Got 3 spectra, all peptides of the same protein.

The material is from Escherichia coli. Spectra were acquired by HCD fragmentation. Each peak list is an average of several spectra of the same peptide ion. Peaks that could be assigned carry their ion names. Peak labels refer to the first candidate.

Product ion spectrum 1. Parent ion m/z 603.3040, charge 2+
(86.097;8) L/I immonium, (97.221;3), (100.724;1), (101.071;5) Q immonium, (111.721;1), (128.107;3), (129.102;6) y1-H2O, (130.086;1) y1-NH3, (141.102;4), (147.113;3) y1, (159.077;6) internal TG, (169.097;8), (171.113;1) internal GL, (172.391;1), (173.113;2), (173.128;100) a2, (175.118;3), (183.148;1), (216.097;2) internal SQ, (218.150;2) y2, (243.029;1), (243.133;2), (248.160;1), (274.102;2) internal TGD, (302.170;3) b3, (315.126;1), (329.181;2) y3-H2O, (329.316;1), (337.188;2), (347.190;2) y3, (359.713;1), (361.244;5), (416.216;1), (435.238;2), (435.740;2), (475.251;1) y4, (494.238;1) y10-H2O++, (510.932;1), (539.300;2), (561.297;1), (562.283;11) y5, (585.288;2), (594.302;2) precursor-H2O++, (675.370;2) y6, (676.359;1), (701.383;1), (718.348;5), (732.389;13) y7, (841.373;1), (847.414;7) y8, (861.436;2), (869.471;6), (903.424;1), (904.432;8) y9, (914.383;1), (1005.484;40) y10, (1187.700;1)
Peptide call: TVTGDGLSQEAK
Confidence in the match: 99%

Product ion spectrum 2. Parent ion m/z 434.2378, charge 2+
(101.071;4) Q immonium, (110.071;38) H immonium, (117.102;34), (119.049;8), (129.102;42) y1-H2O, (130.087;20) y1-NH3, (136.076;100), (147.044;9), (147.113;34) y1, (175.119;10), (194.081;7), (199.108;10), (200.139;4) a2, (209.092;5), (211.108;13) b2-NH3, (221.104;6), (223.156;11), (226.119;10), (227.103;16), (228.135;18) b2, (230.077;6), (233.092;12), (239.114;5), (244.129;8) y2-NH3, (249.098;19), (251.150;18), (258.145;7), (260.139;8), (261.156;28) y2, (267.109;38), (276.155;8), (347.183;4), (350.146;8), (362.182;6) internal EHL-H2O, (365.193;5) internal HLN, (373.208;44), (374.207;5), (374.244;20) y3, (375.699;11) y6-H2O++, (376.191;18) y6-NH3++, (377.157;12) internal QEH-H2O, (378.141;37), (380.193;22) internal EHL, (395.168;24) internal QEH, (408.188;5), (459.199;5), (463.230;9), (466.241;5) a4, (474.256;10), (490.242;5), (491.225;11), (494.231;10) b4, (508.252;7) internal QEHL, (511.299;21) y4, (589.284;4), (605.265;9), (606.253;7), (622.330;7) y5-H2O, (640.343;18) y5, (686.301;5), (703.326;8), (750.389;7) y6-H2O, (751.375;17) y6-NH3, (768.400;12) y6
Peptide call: VQEHLNK
Confidence in the match: 99%

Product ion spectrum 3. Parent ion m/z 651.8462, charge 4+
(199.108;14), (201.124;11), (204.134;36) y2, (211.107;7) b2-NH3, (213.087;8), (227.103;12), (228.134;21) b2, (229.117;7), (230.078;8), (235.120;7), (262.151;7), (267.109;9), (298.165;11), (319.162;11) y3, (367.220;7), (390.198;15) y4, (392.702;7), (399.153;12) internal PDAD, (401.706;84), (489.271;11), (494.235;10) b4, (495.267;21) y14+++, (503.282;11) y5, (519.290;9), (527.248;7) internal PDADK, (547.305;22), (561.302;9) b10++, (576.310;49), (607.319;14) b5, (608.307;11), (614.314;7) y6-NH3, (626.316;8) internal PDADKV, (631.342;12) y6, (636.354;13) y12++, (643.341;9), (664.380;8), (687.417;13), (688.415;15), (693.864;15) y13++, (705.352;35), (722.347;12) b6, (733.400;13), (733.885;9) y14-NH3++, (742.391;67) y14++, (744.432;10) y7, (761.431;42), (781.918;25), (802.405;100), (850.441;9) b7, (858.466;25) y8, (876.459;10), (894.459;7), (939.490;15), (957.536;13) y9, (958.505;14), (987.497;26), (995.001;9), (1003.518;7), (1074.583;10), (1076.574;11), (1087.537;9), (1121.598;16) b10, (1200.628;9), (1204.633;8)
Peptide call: VQEHLN(deam)KTGIPDADKVNIQIADGK
Confidence in the match: 99%

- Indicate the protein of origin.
  Potassium binding protein Kbp (kbp, P0ADE6).

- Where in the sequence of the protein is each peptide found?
  VQEHLNK (31-37), VQEHLNKTGIPDADKVNIQIADGK (31-54), TVTGDGLSQEAK (56-67).

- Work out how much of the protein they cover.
  In residues: 36 of 149, or 24%.